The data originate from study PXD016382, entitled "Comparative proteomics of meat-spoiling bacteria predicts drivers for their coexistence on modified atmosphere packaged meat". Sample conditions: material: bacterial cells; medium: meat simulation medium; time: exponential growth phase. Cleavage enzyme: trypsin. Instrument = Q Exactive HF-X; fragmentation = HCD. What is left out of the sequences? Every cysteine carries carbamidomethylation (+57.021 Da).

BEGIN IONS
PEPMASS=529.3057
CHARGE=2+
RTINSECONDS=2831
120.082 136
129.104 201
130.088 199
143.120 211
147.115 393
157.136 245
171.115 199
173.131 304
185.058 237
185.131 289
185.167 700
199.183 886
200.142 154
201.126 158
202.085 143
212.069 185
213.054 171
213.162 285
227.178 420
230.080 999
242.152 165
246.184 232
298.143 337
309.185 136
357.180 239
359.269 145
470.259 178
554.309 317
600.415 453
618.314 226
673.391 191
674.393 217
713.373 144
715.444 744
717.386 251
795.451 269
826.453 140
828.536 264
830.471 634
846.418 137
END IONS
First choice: DNIDLQIVK - 0.99
Chemical formula: C46H80N12O16
Mass error: +14.5 ppm
Matched intensity: 37%
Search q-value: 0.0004
Protein: Lipoprotein (RAK27_09635, A0AAW9JQH6)
Protein's organism: Carnobacterium maltaromaticum
Measured neutral mass: 1056.597 Da
Residues the ladder does not order: D1-N2, L5-Q6
Fragment annotation: 230.080 b2, 715.444 y6, 600.415 y5, 147.115 y1, 828.536 y7, 357.180 internal DLQ, 246.184 y2, 129.104 y1-18, 130.088 y1-17, 212.069 b2-18, 213.054 b2-17, 359.269 y3, 202.085 a2